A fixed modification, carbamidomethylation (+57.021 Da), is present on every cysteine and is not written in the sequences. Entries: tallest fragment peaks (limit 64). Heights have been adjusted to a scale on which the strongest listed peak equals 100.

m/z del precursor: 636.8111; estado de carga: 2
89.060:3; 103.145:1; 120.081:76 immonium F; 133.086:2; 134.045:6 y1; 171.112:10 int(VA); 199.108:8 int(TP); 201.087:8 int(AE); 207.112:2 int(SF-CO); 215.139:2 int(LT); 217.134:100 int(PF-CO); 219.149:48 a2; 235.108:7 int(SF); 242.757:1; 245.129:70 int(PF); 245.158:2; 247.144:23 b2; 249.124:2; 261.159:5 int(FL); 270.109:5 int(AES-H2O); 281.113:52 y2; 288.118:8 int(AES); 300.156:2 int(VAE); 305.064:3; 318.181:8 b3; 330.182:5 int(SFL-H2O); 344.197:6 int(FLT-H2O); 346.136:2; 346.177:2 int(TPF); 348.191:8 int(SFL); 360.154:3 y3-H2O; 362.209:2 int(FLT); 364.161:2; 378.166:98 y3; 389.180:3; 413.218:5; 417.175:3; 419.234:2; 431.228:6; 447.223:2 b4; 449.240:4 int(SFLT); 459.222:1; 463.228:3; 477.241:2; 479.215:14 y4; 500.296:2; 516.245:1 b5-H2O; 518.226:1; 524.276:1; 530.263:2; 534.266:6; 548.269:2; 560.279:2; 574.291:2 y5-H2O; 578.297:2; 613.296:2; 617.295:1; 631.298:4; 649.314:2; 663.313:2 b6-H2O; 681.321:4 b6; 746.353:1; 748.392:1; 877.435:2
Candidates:
* FVAESFLTPFD, 99%
Mods: none
Formula: C62H85N11O18
Theoretical neutral mass: 1271.6074 Da
Error: +0.2 ppm
Share of listed intensity explained: 89%
Protein match: Actin-related protein 2/3 complex subunit 4 (BJF96_g10143, A0A2J8CJN6)
Location: 159-169
Taxon: Verticillium dahliae
Measured neutral mass: 1271.608 Da
Residues whose order the peaks leave open: F1-V2, S5-F6

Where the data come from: Organism: Verticillium dahliae JR2. The sample: strain: JR2; material: mycelium; medium: potato dextrose medium; time: 5 days growth; extract: GFP-Trap pull-down eluate. Protein cleavage by trypsin. Data were collected on Q Exactive HF. Processing: isotope clusters collapsed and converted to charge 1; other peaks left as measured.